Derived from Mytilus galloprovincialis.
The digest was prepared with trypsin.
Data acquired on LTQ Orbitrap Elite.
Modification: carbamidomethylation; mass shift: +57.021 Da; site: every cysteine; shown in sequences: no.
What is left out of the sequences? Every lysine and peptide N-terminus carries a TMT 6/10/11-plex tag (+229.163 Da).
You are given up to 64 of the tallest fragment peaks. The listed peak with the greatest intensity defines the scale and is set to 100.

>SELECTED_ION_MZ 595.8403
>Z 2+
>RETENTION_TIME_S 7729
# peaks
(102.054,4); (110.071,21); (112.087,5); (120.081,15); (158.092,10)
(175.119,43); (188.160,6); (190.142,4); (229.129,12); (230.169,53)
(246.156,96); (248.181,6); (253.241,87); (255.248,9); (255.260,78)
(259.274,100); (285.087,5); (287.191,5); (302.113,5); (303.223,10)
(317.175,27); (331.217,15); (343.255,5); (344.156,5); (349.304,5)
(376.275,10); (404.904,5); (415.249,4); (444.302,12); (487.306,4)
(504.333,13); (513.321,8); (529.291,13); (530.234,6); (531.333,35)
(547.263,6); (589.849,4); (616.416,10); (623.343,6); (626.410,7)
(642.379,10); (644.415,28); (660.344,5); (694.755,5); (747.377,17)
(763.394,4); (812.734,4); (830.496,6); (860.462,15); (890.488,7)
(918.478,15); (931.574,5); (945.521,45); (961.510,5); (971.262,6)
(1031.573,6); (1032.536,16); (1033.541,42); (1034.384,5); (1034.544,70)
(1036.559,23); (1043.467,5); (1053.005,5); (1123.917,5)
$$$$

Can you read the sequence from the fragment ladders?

Given a precursor m/z of 595.8403 and a charge of 2+, the neutral mass equals 1189.666 Da.

y ions: C-terminus first, starting mass water plus a proton (19.018):
y1 175.119: +156.101 = R
y2 246.156: +71.037 = A
y4 547.263: +301.107 = a gap consistent with D + W
y5 660.344: +113.081 = L/I
y6 747.377: +87.033 = S
y7 860.462: +113.085 = L/I
Difference between MH+ and the last y ion: 330.21 = T with the terminal +229.16

From the N-terminus, the b series, with one proton (1.007) as its origin:
b1 331.217: +330.210 = T with the terminal +229.16
b2 444.302: +113.085 = L/I
b3 531.333: +87.031 = S
b4 644.415: +113.082 = L/I
b5 830.496: +186.081 = W
b6 945.521: +115.025 = D
Beyond the last b ion, up to the whole peptide (MH+, less water): 227.14 = a gap consistent with A + R, or L/I + N, or Q + V

Peptide: TISLWDAR | calculated mass: 1189.666 Da. The masses do not tell L from I, so that choice is not read from the ladders.

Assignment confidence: secure, 99%
Fragment assignments:
175.119,y_1
246.156,y_2
547.263,y_4
660.344,y_5
747.377,y_6
860.462,y_7
331.217,b_1
444.302,b_2
531.333,b_3
644.415,b_4
830.496,b_5
945.521,b_6
158.092,y_1-NH3
229.129,y_2-NH3
344.156,y_3-NH3
530.234,y_4-NH3
513.321,b_3-H2O
626.410,b_4-H2O
303.223,a_1
112.087,Imm-R-NH3
230.169,cleaved tag